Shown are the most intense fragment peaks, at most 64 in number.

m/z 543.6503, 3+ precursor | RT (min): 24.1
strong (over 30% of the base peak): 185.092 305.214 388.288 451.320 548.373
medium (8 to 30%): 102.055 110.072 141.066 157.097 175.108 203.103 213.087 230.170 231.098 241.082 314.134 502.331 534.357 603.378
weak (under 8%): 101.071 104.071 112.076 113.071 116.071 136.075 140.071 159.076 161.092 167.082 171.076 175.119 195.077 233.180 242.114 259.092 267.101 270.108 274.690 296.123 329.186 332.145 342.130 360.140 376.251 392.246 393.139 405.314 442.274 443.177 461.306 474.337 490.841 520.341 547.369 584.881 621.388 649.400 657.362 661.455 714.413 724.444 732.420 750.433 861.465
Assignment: TTEETSK[TMTpro]PK[TMTpro] (0.99)
Modified residues: a TMTpro tag on K7 and a TMTpro tag on K9
Mass error: +0.8 ppm
Backbone bonds with an ion: 7 of 8
Protein: Calpastatin (CAST, P20810)
Residues: 698-706
Organism: Homo sapiens
Observed mass: 1627.929 Da
Residues the ladder does not order: none
Peak identities:
mz,ion
451.320,y1
548.373,y2
274.690,y2²⁺
490.841,y3²⁺
534.357,y4²⁺
584.881,y5²⁺
649.400,y6²⁺
203.103,b2
332.145,b3
185.092,b2-H2O
314.134,b3-H2O
443.177,b4-H2O
175.108,a2
213.087,int TE-H2O
231.098,int TE
241.082,int EE-H2O
259.092,int EE
342.130,int TEE-H2O
360.140,int TEE
502.331,int SK[TMTpro]-H2O
520.341,int SK[TMTpro]
603.378,int TSK[TMTpro]-H2O
621.388,int TSK[TMTpro]
750.433,int ETSK[TMTpro]
102.055,Imm-E
305.214,cleaved tag

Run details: Species: Homo sapiens. Experimental condition: strain: PC3; fraction: 5. Digested with trypsin. Instrument: Q Exactive (fragmentation by HCD).